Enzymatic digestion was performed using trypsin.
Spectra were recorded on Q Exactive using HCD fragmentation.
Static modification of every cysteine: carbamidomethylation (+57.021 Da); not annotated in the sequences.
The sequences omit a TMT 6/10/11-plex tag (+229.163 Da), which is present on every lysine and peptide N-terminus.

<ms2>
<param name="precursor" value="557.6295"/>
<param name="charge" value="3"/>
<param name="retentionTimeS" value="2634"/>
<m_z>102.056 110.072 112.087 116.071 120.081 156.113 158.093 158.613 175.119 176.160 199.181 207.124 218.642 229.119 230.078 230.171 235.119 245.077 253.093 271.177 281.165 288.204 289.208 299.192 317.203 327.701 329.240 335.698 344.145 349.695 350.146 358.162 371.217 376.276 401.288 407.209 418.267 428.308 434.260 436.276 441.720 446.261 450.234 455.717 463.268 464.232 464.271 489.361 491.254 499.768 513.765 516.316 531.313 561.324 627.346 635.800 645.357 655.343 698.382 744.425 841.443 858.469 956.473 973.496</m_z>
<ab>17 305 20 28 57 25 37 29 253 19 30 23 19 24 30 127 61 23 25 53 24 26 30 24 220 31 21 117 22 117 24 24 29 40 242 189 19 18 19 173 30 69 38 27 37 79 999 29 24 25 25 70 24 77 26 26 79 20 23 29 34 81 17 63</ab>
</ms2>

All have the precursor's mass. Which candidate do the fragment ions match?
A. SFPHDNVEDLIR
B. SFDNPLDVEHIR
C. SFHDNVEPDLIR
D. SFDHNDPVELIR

A. The b and y ion matches total 17 for A, 4 for B, 7 for C and 6 for D.

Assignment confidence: high, 99%
Fragment matches: b2 at 464.27, imm(H) at 110.07, y1 at 175.12, y3 at 401.29, b1 at 317.20, b5(2+) at 407.21, a2 at 436.28, tag ion at 230.17, b4(2+) at 349.70, y7 at 858.47, b6(2+) at 464.23, y5 at 645.36, b3 at 561.32, y4 at 516.32, b2-H2O at 446.26, y8 at 973.50, internal PH at 235.12, imm(F) at 120.08, y2-NH3 at 271.18, y1-NH3 at 158.09, y7-NH3 at 841.44, internal DN at 230.08, a1 at 289.21, y6 at 744.43, b6-NH3(2+) at 455.72, y5-H2O at 627.35, y2 at 288.20, b9(2+) at 635.80, b7(2+) at 513.77, internal HD at 253.09, internal PHD at 350.15, internal EDL at 358.16, internal VE at 229.12, internal ED at 245.08, b4 at 698.38, internal PH-CO at 207.12, internal VED at 344.15, imm(R-NH3) at 112.09, y8-NH3 at 956.47, imm(E) at 102.06